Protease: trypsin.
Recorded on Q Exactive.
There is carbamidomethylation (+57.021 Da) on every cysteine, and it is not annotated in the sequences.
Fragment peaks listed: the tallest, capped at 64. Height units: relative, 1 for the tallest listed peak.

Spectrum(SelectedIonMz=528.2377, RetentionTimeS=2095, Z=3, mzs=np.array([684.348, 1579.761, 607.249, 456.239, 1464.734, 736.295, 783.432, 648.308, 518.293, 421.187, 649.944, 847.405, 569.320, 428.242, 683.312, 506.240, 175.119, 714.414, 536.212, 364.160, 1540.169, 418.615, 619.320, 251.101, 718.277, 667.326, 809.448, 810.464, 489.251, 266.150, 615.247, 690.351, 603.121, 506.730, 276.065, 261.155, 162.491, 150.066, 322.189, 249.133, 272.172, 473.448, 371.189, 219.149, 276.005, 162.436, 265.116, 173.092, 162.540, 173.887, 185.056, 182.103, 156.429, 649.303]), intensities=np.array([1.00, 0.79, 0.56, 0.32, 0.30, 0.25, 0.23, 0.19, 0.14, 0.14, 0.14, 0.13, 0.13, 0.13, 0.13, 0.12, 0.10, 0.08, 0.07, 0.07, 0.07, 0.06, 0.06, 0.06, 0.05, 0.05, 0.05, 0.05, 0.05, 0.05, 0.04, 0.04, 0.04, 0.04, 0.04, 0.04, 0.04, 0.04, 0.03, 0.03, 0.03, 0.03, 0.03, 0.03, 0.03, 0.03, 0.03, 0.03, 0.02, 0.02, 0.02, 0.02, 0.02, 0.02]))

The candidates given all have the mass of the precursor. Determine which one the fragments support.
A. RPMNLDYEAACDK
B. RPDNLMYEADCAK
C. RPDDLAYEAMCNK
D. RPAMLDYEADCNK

Option D. Per candidate, the matched b and y ions number 0 for A, 0 for B, 2 for C and 9 for D.

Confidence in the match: firm, 99%
Ion assignments: 261.16 = y2, 276.07 = internal DC, 421.19 = y3, 428.24 = a4, 456.24 = b4, 536.21 = y4, 569.32 = b5, 607.25 = y5, 667.33 = b6-17, 684.35 = b6, 718.28 = y6-18, 736.30 = y6, 847.41 = b7